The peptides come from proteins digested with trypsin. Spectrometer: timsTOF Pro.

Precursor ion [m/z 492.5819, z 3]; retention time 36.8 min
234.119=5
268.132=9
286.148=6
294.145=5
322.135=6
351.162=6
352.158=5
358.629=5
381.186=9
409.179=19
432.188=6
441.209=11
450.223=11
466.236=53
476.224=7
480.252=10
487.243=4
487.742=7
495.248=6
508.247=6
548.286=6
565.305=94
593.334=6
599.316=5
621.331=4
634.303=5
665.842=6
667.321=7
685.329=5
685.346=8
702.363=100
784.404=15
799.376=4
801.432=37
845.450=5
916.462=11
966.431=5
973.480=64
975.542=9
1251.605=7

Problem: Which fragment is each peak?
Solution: 702.36 is y(5) | 565.31 is y(4) | 973.48 is y(8) | 466.24 is y(3) | 801.43 is y(6) | 409.18 is internal GDVH | 784.40 is y(6)-17 | 450.22 is y(7)-17(2+) | 916.46 is y(7) | 286.15 is y(2)-17 | 352.16 is internal DVH | 234.12 is a(2) | 487.24 is y(8)(2+)

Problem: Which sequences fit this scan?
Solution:
1) FNQIGDVHVYQR | 99%

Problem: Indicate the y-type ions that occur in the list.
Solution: y3, y4, y5, y6, y7 and y8.